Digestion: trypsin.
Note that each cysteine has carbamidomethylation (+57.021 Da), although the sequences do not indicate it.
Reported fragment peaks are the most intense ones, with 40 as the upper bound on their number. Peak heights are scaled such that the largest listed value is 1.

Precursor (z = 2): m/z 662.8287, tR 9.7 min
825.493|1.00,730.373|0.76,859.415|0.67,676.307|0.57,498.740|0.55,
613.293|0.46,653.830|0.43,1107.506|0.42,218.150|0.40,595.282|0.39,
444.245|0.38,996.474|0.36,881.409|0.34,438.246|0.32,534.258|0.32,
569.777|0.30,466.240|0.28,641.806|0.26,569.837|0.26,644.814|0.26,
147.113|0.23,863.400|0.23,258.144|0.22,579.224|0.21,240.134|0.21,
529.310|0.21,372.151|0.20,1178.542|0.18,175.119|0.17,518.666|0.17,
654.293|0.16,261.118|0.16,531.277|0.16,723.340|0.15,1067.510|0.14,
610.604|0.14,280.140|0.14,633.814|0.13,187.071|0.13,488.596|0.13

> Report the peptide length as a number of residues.
Number of residues: 14.

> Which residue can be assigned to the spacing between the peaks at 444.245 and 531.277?
They sit 87.032 apart, and that matches serine (S) (residue mass 87.032).

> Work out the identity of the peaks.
{"147.113": "y1+", "218.150": "y2+", "444.245": "y4+", "531.277": "y5+", "730.373": "y8+", "859.415": "y9+", "996.474": "y10+", "498.740": "y10++", "1067.510": "y11+", "534.258": "y11++", "569.777": "y12++", "613.293": "y13++", "258.144": "b3+", "466.240": "b5+", "595.282": "b6+", "723.340": "b8+", "881.409": "b10+", "1107.506": "b12+", "1178.542": "b13+", "240.134": "b3-H2O+", "863.400": "b10-H2O+", "438.246": "a5+", "187.071": "int EG", "280.140": "int AAH"}

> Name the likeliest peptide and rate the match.
VSAAHEGAASPEAK 99%